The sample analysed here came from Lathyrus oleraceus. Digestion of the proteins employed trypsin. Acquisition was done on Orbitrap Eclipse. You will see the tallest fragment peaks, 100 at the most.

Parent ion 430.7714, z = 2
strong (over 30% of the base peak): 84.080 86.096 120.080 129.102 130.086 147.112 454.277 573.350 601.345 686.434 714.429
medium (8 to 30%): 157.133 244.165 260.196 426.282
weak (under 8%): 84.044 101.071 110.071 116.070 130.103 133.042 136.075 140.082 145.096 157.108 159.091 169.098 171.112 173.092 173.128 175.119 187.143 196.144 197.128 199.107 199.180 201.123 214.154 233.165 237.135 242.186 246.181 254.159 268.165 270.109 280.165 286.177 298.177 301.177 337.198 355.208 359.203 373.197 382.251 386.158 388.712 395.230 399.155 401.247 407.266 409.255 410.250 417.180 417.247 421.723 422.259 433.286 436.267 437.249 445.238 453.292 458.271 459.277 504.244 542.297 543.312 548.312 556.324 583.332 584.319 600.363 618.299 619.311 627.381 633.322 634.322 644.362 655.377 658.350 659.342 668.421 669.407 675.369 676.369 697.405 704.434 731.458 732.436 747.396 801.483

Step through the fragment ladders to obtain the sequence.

At charge 2+, a precursor m/z of 430.7714 gives a neutral mass of 859.528 Da.

y series from the C-terminal end, starting value H2O + H+ (19.018):
y1 147.112: +128.094 = K
y2 260.196: +113.084 = L/I
y3 407.266: +147.070 = F
y 704.434: +297.168 = a gap (residues unknown)
Beyond the last y ion, up to the whole peptide (MH+): 156.10 = R

b-ion series, N-terminus onward, starting at 1.007 (a proton):
b2 254.159: +253.152 = a gap that could be P + R
b3 355.208: +101.049 = T
b4 454.277: +99.069 = V
b5 601.345: +147.068 = F
b6 714.429: +113.084 = L/I
From the final b ion to the full peptide (MH+, water subtracted): 128.10 = K

From b 254.159, y 704.434 and the neutral mass: 97.05 = P

The matched peptide reads RPTVFLK and has a calculated mass of 859.528 Da. Telling L from I takes more than these masses.

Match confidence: 99%
Marked peaks:
84.080  immonium K-NH3
86.096  immonium L/I
120.080  immonium F
129.102  y1-H2O
130.086  y1-NH3
130.103  y1-H2O iso1
147.112  y1
171.112  int(PT-CO)
173.128  int(TV-CO)
199.107  int(PT)
201.123  int(TV)
237.135  b2-NH3
242.186  y2-H2O
254.159  b2
260.196  y2
280.165  int(PTV-H2O)
298.177  int(PTV)
301.177  b5²⁺
337.198  b3-H2O
355.208  b3
407.266  y3
422.259  parent-NH3²⁺
426.282  a4
436.267  b4-H2O
437.249  b4-NH3
454.277  b4
573.350  a5
583.332  b5-H2O
584.319  b5-NH3
601.345  b5
686.434  a6
697.405  b6-NH3
704.434  y6
714.429  b6